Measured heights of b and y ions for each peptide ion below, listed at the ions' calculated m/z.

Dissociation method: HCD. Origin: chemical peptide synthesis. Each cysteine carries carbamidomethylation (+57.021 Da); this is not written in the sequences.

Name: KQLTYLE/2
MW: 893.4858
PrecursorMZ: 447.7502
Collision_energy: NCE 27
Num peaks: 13
148.060 999 y1+
236.150 3 b4++
257.161 33 b2+
261.145 297 y2+
317.682 6 b5++
370.245 94 b3+
374.224 4 b6++
424.208 19 y3+
471.293 96 b4+
525.255 11 y4+
634.356 789 b5+
638.340 4 y5+
747.440 362 b6+

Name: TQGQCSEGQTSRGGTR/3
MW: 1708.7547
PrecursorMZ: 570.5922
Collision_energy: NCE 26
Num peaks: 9
230.114 173 b2+
287.135 14 b3+
460.239 31 y9++
524.760 23 y10++
568.276 80 y11++
648.292 204 y12++
712.321 68 y13++
740.831 999 y14++
804.861 11 y15++

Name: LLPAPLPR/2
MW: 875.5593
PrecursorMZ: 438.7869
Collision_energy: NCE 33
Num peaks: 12
175.119 43 y1+
227.175 115 b2+
241.658 312 y4++
272.172 68 y2+
277.176 19 y5++
324.228 9 b3+
325.703 454 y6++
382.245 11 y7++
385.256 24 y3+
482.309 999 y4+
553.346 168 y5+
650.398 771 y6+

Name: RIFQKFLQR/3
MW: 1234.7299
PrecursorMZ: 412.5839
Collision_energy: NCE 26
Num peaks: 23
175.119 77 y1+
208.634 6 y3++
270.192 109 b2+
273.163 8 b4++
282.169 110 y4++
303.178 197 y2+
337.211 23 b5++
346.216 82 y5++
410.245 7 y6++
410.745 254 b6++
416.262 686 y3+
417.261 501 b3+
467.287 42 b7++
483.780 9 y7++
531.316 7 b8++
540.322 40 y8++
545.319 521 b4+
563.330 999 y4+
673.414 230 b5+
691.425 164 y5+
819.484 10 y6+
820.483 8 b6+
966.552 7 y7+

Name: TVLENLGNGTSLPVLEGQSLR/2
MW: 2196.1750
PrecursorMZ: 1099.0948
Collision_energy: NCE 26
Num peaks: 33
175.119 59 y1+
201.123 64 b2+
288.203 26 y2+
314.207 40 b3+
375.235 89 y3+
443.250 40 b4+
503.294 22 y4+
557.293 64 b5+
560.315 249 y5+
670.377 116 b6+
689.358 171 y6+
727.398 24 b7+
802.442 223 y7+
820.952 16 y16++
841.441 37 b8+
877.973 32 y17++
898.463 43 b9+
901.510 12 y8+
942.495 25 y18++
998.563 999 y9+
999.037 80 y19++
1086.543 26 b11+
1111.647 166 y10+
1198.679 258 y11+
1299.727 86 y12+
1356.748 225 y13+
1470.791 107 y14+
1527.812 390 y15+
1637.875 16 b16+
1640.897 85 y16+
1754.940 33 y17+
1883.982 18 y18+
1997.066 14 y19+

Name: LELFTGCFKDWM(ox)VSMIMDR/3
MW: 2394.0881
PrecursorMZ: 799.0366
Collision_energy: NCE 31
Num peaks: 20
175.119 314 y1+
243.134 999 b2+
290.146 77 y2+
356.218 291 b3+
421.186 132 y3+
534.270 121 y4+
665.311 153 y5+
714.328 118 y11++
752.343 392 y6+
787.862 40 y12++
851.411 269 y7+
867.877 96 y13++
896.388 255 y14++
946.912 415 y15++
998.447 89 y8+
1020.446 387 y16++
1076.988 179 y17++
1184.526 84 y9+
1299.553 132 y10+
1574.716 36 y12+

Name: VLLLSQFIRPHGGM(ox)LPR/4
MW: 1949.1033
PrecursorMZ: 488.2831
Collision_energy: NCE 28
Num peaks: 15
175.119 35 y1+
213.160 363 b2+
326.244 37 b3+
440.727 20 y8++
504.602 260 y13+++
518.777 88 y9++
542.296 381 y14+++
575.319 131 y10++
579.991 724 y15+++
617.686 202 y16+++
648.853 266 y11++
712.883 171 y12++
756.399 999 y13++
812.941 236 y14++
869.483 24 y15++

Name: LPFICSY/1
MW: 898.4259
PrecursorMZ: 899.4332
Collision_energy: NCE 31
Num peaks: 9
211.144 151 b2+
358.213 681 b3+
429.144 162 y3+
471.297 350 b4+
542.228 42 y4+
631.327 175 b5+
689.296 33 y5+
718.359 64 b6+
786.349 999 y6+